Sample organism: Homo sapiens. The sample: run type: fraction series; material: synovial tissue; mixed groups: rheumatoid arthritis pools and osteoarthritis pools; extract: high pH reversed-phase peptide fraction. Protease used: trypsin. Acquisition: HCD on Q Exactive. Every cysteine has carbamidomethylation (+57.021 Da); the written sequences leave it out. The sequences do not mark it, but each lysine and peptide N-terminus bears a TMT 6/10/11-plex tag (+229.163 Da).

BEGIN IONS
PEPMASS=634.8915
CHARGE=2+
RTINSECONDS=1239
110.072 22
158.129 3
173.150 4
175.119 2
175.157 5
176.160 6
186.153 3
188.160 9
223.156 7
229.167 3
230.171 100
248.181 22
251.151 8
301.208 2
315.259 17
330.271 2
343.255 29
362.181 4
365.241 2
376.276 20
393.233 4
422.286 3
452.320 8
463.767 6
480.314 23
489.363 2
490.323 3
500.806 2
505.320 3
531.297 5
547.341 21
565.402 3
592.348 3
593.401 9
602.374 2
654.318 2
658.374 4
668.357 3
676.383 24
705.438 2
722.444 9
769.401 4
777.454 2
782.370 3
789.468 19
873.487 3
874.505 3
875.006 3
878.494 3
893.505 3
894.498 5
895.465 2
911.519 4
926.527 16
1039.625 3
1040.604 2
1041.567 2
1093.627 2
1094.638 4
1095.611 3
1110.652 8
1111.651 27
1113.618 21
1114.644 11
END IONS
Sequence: LHLEGNK
How sure: almost certain
Calculated mass: 1267.7654 Da
Share of listed intensity explained: 62%
Observed mass: 1267.768 Da
Marked peaks:
230.171 whole tag
343.255 b1
676.383 y4
480.314 b2
110.072 Imm-H
547.341 y3
376.276 y1
789.468 y5
315.259 a1
926.527 y6
722.444 b4
593.401 b3
251.151 int(HL)
452.320 a2
223.156 int(HL-CO)
463.767 y6++
658.374 y4-H2O
490.323 y2
893.505 b6
565.402 a3